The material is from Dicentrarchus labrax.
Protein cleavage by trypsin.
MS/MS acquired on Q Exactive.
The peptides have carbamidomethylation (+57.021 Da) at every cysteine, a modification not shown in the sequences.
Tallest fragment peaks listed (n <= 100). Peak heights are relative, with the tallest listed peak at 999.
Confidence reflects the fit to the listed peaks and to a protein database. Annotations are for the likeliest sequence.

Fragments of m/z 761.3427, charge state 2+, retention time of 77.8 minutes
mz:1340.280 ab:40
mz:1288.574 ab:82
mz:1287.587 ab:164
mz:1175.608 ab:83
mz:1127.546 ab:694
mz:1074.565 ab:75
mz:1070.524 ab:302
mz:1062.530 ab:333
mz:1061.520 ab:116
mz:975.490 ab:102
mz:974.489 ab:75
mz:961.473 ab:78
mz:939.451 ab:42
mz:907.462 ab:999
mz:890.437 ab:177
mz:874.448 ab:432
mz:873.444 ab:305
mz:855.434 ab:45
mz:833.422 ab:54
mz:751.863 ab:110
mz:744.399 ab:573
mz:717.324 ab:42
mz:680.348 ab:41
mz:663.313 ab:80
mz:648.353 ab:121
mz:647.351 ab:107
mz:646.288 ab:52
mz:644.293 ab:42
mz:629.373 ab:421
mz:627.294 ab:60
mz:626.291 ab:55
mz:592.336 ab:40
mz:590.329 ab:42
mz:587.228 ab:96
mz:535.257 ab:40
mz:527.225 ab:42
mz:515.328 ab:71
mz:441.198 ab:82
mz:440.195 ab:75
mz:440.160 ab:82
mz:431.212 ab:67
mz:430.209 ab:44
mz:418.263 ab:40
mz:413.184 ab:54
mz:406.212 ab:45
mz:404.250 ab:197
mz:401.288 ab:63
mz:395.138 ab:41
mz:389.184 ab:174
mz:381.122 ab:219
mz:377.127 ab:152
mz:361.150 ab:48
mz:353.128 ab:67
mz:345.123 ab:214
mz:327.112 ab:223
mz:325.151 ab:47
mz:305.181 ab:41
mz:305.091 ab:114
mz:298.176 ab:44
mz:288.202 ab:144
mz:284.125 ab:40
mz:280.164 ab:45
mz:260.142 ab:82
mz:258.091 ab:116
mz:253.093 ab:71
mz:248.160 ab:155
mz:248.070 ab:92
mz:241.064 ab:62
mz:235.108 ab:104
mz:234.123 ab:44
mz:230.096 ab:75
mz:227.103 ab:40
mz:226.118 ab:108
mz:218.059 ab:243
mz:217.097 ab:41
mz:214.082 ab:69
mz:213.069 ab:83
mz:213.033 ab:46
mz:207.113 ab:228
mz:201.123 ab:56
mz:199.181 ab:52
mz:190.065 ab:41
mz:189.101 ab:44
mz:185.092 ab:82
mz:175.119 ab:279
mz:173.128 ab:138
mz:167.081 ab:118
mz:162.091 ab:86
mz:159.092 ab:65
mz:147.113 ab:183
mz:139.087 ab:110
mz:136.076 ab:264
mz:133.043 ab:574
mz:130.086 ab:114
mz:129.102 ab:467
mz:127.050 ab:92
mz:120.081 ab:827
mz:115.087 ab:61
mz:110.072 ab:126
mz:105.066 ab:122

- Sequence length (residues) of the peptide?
  It has 12 residues.

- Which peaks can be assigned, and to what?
  120.081 immonium F; 133.043 immonium C(cam); 136.076 immonium Y; 175.119 y1; 207.113 a2; 217.097 b2-18; 235.108 b2; 288.202 y2; 305.091 internal SCG; 377.127 b3-18; 381.122 internal CGY; 395.138 b3; 401.288 y3; 515.328 y4; 629.373 y5; 644.293 y10^2+; 744.399 y6; 890.437 y7-17; 907.462 y7; 1070.524 y8; 1127.546 y9; 1287.587 y10

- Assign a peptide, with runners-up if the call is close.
  FSCGYYDNNILR
How sure: almost certain, 99%
Another precursor seems to contribute: CPSLSTPEGWGVTK, charge 2, m/z 759.87; its peaks: 147.113 y1; 248.160 y2; 258.091 b2; 345.123 b3; 404.250 y4; 590.329 y5; 646.288 b6; 647.351 y6; 873.444 y8; 974.489 y9; 1061.520 y10